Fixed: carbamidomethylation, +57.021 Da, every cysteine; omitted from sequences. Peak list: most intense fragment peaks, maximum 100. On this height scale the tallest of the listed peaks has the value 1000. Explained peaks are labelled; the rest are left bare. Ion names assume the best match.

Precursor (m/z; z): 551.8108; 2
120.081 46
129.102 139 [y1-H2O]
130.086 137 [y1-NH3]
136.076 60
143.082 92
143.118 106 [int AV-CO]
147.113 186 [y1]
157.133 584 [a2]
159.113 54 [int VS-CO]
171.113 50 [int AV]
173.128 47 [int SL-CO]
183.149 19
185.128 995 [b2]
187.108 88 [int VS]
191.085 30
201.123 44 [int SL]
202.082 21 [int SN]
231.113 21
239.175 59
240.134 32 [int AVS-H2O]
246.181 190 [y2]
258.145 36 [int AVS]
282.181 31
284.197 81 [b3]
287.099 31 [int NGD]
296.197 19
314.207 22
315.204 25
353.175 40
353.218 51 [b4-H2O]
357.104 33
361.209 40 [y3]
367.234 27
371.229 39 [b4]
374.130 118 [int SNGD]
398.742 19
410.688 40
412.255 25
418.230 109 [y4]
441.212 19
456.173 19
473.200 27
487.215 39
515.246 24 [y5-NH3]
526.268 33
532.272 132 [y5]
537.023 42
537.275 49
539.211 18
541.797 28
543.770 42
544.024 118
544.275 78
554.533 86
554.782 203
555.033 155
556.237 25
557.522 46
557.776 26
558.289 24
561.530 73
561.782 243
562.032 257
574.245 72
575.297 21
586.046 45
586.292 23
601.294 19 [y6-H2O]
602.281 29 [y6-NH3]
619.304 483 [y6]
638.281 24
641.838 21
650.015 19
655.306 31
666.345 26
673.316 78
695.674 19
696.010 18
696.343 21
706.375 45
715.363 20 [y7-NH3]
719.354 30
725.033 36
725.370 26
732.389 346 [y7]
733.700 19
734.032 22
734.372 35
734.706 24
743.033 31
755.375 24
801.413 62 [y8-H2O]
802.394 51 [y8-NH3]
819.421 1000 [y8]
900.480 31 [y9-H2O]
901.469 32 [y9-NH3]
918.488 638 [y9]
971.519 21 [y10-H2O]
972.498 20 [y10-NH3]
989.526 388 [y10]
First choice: IAVSLSNGDVK (firm)
Molecular formula: C47H83N13O17
Precursor error: +3.7 ppm
Intensity explained: 69%
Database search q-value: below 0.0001
Protein match: Nucleoporin Nup43 (LOC113496447, A0A7E5VT44)
Location: 82-92
Protein's organism: Trichoplusia ni
Order not fixed by the main ion series: none

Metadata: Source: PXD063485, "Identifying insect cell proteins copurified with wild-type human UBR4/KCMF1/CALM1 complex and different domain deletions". The sample is from Trichoplusia ni. Protein digestion was performed with trypsin. How were the spectra acquired? On Orbitrap Exploris 480, using HCD.